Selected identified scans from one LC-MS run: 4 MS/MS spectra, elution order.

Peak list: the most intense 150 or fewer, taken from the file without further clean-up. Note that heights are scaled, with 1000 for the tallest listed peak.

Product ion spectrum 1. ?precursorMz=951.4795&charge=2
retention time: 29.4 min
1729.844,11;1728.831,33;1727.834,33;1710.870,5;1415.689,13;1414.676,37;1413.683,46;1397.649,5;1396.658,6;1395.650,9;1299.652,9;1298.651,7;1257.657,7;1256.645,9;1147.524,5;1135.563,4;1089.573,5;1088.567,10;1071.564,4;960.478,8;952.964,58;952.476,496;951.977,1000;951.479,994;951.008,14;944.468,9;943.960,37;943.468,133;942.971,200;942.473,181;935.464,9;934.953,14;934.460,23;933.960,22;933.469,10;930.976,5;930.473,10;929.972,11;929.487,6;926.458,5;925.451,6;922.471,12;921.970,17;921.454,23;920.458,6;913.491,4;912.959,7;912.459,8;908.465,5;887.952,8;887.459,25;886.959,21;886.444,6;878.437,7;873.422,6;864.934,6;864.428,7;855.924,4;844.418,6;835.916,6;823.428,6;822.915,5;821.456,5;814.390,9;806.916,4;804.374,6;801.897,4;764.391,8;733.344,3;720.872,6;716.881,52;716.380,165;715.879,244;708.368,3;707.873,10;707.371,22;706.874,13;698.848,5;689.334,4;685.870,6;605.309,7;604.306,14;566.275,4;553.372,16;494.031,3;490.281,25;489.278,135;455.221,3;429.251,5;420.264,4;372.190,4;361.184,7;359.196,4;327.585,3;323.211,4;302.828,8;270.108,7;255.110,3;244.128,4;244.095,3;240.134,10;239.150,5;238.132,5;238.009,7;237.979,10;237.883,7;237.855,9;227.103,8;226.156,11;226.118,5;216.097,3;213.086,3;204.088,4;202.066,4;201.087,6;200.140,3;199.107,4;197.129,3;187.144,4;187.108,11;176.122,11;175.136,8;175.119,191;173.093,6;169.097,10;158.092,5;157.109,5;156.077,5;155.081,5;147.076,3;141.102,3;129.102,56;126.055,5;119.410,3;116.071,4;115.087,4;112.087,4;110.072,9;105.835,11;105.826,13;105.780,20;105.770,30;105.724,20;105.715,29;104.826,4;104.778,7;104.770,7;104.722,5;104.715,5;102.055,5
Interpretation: EAVGDWRKNIEDKADR, probability 0.99
PTMs: none
Annotation: 175.12 -> y1, 361.18 -> y3, 489.28 -> y4, 604.31 -> y5, 733.34 -> y6, 960.48 -> y8, 1088.57 -> y9, 715.88 -> y11^2, 801.90 -> y13^2, 886.96 -> y15^2, 201.09 -> b2, 814.39 -> b7, 942.47 -> b8, 1298.65 -> b11, 1413.68 -> b12, 806.92 -> b14^2, 1727.83 -> b15, 864.43 -> b15^2, 157.11 -> y1-H2O, 158.09 -> y1-NH3, 706.87 -> y11-H2O^2, 707.37 -> y11-NH3^2, 764.39 -> y12-H2O^2, 878.44 -> y15-NH3^2, 925.45 -> b8-NH3, 1395.65 -> b12-H2O, 102.06 -> a1, 173.09 -> a2, 951.48 -> precursor^2, 200.14 -> int KA, 244.13 -> int DK, 112.09 -> immonium R-NH3, 176.12 -> y1 13C, 490.28 -> y4 13C, 605.31 -> y5 13C, 707.87 -> y11-NH3^2 13C, 716.38 -> y11^2 13C, 716.88 -> y11^2 13C2, 864.93 -> b15^2 13C, 887.46 -> y15^2 13C, 887.95 -> y15^2 13C2, 926.46 -> b8-NH3 13C, 943.47 -> b8 13C, 944.47 -> b8 13C2, 951.98 -> precursor^2 13C, 952.48 -> precursor^2 13C2, 1089.57 -> y9 13C, 1299.65 -> b11 13C, 1396.66 -> b12-H2O 13C, 1397.65 -> b12-H2O 13C2, 1414.68 -> b12 13C, 1415.69 -> b12 13C2, 1728.83 -> b15 13C, 1729.84 -> b15 13C2

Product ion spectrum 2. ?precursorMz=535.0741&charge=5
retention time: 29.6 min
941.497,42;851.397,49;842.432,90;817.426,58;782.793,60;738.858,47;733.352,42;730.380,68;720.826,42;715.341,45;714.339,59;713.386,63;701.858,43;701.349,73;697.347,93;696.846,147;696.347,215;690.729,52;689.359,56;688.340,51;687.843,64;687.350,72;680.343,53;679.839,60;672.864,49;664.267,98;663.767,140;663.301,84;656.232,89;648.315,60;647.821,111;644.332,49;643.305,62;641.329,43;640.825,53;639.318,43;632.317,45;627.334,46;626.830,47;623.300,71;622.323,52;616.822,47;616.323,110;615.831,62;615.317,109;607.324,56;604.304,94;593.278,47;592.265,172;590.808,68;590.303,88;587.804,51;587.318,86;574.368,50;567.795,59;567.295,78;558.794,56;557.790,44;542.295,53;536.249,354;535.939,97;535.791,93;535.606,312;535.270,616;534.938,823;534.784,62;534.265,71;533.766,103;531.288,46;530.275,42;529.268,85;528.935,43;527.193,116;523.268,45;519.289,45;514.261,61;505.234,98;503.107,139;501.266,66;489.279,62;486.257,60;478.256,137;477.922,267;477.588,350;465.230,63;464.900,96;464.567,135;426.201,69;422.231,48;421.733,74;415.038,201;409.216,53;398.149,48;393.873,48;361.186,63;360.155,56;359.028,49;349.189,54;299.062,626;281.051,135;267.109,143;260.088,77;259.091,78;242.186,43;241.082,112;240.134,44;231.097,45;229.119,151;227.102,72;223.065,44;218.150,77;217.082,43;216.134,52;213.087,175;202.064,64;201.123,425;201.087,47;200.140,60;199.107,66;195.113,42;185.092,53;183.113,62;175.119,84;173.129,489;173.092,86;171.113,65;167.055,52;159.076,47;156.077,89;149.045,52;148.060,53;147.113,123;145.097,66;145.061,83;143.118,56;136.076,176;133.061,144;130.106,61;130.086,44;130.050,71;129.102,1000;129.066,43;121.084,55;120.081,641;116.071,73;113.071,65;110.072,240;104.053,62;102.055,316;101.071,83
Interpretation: KLNYKVEEEFPDLSKHNNHMAK, probability 0.90
PTMs: none
Annotation: 147.11 -> y1, 218.15 -> y2, 349.19 -> y3, 714.34 -> y6, 851.40 -> y7, 426.20 -> y7^2, 590.30 -> y10^2, 393.87 -> y10^3, 647.82 -> y11^2, 696.35 -> y12^2, 464.57 -> y12^3, 242.19 -> b2, 519.29 -> b4, 567.30 -> b9^2, 640.83 -> b10^2, 689.36 -> b11^2, 129.10 -> y1-H2O, 130.09 -> y1-NH3, 200.14 -> y2-H2O, 201.12 -> y2-NH3, 632.32 -> b10-NH3^2, 360.16 -> int FPD, 486.26 -> int KVEE, 102.06 -> immonium E, 104.05 -> immonium M, 110.07 -> immonium H, 120.08 -> immonium F, 136.08 -> immonium Y, 121.08 -> immonium F 13C, 130.11 -> y1-H2O 13C, 464.90 -> y12^3 13C, 465.23 -> y12^3 13C2, 567.80 -> b9^2 13C, 590.81 -> y10^2 13C, 641.33 -> b10^2 13C, 696.85 -> y12^2 13C, 697.35 -> y12^2 13C2, 715.34 -> y6 13C

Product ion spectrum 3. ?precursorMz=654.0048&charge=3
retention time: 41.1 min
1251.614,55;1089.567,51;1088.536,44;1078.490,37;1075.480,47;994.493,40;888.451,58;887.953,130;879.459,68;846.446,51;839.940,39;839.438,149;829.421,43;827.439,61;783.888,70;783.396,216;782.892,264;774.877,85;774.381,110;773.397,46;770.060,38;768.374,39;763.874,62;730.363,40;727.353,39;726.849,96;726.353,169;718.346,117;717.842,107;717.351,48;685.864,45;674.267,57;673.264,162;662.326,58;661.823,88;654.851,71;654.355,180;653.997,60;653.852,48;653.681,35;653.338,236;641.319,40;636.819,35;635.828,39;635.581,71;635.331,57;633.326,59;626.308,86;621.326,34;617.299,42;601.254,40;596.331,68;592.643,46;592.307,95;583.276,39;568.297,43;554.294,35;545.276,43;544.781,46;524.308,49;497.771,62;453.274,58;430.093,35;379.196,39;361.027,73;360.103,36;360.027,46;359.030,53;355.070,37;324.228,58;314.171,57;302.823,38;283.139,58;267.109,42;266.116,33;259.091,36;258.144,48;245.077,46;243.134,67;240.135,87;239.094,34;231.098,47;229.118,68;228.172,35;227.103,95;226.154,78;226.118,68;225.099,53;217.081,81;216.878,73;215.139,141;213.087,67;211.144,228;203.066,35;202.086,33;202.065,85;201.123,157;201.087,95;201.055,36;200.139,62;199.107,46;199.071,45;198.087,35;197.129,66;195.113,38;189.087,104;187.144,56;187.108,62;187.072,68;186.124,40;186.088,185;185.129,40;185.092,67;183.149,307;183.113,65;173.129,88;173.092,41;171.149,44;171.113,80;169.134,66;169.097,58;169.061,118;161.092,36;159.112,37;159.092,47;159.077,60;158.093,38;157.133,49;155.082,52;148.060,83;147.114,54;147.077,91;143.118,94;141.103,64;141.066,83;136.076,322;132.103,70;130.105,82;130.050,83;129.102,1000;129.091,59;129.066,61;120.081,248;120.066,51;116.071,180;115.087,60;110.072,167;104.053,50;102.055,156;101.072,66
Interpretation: ANPLLEAYGNAKTVRNDN, probability 0.99
PTMs: none
Annotation: 617.30 -> y5, 718.35 -> y6, 846.45 -> y7, 1088.54 -> y10, 544.78 -> y10^2, 1251.61 -> y11, 626.31 -> y11^2, 661.82 -> y12^2, 726.35 -> y13^2, 782.89 -> y14^2, 839.44 -> y15^2, 887.95 -> y16^2, 592.31 -> y16^3, 186.09 -> b2, 283.14 -> b3, 829.42 -> y7-NH3, 717.35 -> y13-H2O^2, 717.84 -> y13-NH3^2, 774.38 -> y14-NH3^2, 879.46 -> y16-NH3^2, 169.06 -> b2-NH3, 266.12 -> b3-NH3, 379.20 -> b4-NH3, 621.33 -> b6-NH3, 158.09 -> a2, 314.17 -> int LEA, 324.23 -> int PLL, 453.27 -> int PLLE, 524.31 -> int PLLEA, 102.06 -> immonium E, 136.08 -> immonium Y, 592.64 -> y16^3 13C, 662.33 -> y12^2 13C, 726.85 -> y13^2 13C, 727.35 -> y13^2 13C2, 774.88 -> y14-NH3^2 13C, 783.40 -> y14^2 13C, 839.94 -> y15^2 13C, 888.45 -> y16^2 13C

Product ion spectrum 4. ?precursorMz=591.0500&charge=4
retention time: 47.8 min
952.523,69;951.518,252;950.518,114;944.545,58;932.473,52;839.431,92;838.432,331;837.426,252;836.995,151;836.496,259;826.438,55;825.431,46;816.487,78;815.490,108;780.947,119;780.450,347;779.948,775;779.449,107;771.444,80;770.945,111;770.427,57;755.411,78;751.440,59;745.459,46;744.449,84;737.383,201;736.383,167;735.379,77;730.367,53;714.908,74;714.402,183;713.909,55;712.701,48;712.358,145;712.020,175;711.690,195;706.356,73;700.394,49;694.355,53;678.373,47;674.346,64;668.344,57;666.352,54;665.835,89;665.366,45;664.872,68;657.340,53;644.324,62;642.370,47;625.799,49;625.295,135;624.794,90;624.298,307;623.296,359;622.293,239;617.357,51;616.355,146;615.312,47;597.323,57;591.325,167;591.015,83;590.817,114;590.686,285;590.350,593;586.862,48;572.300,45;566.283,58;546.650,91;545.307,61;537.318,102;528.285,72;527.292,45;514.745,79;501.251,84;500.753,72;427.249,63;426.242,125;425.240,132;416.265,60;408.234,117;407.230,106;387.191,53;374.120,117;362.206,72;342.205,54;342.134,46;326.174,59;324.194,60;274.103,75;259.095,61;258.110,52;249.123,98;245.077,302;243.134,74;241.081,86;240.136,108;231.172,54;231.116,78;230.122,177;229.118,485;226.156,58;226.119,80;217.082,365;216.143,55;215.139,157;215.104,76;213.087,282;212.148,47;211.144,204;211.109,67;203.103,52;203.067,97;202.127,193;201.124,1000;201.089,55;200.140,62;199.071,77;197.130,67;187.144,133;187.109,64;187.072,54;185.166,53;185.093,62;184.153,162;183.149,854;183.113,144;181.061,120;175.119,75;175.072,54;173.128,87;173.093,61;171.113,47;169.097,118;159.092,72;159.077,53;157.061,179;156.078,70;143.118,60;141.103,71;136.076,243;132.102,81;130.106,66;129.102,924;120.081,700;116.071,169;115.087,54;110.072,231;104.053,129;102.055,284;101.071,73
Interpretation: DLLREQFEEEQEAKAELQR, probability 0.99
PTMs: none
Annotation: 175.12 -> y1, 416.27 -> y3, 545.31 -> y4, 616.36 -> y5, 744.45 -> y6, 815.49 -> y7, 408.23 -> y7^2, 665.84 -> y11^2, 730.37 -> y12^2, 711.69 -> y17^3, 229.12 -> b2, 342.21 -> b3, 755.41 -> b6, 527.29 -> y4-H2O, 528.29 -> y4-NH3, 211.11 -> b2-H2O, 324.19 -> b3-H2O, 737.38 -> b6-H2O, 201.12 -> a2, 101.07 -> immonium Q, 102.06 -> immonium E, 120.08 -> immonium F, 202.13 -> a2 13C, 230.12 -> b2 13C, 617.36 -> y5 13C, 712.02 -> y17^3 13C, 712.36 -> y17^3 13C2, 816.49 -> y7 13C

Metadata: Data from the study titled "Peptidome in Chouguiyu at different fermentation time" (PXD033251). The sample analysed here came from Siniperca chuatsi. The sample: material: fermented fish (Chouguiyu); treatment: spontaneous fermentation; time: 8 days fermentation; extract: peptide extract (0.01 M HCl, ethanol deproteinised). No protease was used to prepare these peptides. The peptide ions were fragmented by HCD; the mass spectrometer was Q Exactive HF.